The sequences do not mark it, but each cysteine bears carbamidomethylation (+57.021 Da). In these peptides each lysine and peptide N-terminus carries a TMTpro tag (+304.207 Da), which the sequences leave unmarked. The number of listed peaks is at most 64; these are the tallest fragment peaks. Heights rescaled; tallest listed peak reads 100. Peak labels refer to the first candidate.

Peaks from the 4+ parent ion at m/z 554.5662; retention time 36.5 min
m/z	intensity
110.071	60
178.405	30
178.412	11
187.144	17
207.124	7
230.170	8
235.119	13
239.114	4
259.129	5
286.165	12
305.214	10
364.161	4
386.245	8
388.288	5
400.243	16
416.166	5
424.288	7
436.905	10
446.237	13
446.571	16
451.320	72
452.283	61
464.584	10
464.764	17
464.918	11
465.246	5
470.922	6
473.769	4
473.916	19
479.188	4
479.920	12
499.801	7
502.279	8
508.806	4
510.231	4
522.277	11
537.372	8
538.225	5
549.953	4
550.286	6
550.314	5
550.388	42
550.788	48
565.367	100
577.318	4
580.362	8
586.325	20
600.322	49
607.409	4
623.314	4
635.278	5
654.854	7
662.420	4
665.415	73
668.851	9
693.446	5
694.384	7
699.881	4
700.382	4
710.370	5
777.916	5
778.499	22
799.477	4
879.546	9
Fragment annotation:
mz,ion
110.07,immonium H
207.12,int. PH-CO
235.12,int. PH
239.11,int. HT
305.21,whole tag
364.16,int. PHE
400.24,b4(2+)
424.29,a1
446.24,b9(3+)
446.57,b9(3+) M+1
451.32,y1
452.28,b1
464.76,b5(2+)
479.19,int. PHEN(deam)
479.92,b10(3+)
499.80,y6-H2O(2+)
508.81,y6(2+)
522.28,b6(2+)
537.37,a2
550.39,y2
550.79,b7(2+)
565.37,b2
600.32,b8(2+)
635.28,int. PHEN(deam)GV
662.42,b3
665.42,y3
668.85,b9(2+)
699.88,y10-H2O(2+)
700.38,y10-H2O(2+) M+1
710.37,b10-H2O(2+)
778.50,y4
799.48,b4
879.55,y5
Proposed sequence: FIPHEN(deam)GVHTIDVK
How sure: almost certain
Elemental formula: C89[13C]14H161N21[15N]4O28
Share of listed intensity explained: 74%
Bonds covered: 13 of 13
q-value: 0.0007
Source protein: Filamin-B (FLNB, O75369)
Protein positions: 2347-2360
Taxon: Homo sapiens
Neutral mass: 2214.236 Da
Stretches of unproven order: none

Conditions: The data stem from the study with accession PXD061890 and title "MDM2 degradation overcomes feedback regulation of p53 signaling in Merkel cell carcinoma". organism=Homo sapiens. Protease: trypsin. Precursors were fragmented using HCD; instrument: Orbitrap Fusion Lumos.